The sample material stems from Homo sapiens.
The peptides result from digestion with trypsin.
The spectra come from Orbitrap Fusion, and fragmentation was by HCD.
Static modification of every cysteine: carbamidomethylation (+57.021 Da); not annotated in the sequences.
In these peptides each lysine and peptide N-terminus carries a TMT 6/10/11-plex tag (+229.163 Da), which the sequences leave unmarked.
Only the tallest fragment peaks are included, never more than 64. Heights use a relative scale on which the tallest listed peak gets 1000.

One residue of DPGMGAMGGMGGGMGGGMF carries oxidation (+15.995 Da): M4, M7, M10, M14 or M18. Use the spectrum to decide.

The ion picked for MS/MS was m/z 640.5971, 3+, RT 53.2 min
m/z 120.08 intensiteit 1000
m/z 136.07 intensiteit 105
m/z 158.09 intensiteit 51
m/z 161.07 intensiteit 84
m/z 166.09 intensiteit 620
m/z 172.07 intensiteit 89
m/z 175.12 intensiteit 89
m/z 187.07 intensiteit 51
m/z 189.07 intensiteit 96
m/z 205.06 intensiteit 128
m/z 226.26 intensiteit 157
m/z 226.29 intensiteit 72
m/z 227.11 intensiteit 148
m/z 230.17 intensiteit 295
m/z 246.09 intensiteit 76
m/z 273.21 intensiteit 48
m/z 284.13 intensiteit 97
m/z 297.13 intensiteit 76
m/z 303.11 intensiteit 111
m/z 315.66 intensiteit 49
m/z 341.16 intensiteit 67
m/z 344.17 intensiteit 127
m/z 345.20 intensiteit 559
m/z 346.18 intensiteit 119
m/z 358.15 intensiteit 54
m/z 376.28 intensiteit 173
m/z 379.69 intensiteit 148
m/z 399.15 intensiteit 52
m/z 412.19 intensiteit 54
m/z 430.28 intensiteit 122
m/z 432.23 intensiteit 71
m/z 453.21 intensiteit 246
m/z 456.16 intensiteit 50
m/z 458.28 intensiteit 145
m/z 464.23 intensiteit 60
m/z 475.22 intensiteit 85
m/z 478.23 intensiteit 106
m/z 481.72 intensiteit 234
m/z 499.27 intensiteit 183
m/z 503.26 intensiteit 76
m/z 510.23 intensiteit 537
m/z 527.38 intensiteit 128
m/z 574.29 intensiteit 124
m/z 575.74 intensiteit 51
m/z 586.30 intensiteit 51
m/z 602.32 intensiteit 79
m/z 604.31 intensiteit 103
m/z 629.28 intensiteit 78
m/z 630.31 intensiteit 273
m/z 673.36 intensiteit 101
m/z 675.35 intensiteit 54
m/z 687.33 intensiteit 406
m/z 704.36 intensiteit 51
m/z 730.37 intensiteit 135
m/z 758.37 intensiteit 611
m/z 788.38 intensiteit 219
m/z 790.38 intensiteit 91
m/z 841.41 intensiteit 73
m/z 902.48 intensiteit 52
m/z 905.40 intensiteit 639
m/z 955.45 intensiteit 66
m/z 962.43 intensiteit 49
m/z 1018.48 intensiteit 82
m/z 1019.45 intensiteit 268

Answer: M7 (DPGMGAM(ox)GGMGGGMGGGMF). The assignment to M7 agrees with b4 at 630.31, b5 at 687.33 and b6 at 758.37, while the assignment to M4 does not. b7 at 905.40, b8 at 962.43 and b9 at 1019.45 can be explained by M7 but not by M10. Checked against b7 at 905.40, b8 at 962.43 and b9 at 1019.45: M7 fits, no fit for M14.

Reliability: 0.99
Peaks accounted for: y1 +F 166.09; y2 +M 297.13; b1 +D 345.20; b3 +PG 499.27; b4 +M 630.31; b5 +G 687.33; b6 +A 758.37; b7 +M(ox) 905.40; b8 +G 962.43; b9 +G 1019.45; b7-CH4SO 841.41; b9-CH4SO 955.45; a4 602.32; a6 730.37; int GM-CO 161.07; int GGG 172.07; int GM 189.07; int M(ox)G 205.06; int GMG 246.09; int GGMG 303.11; Imm-F 120.08; cleaved tag 230.17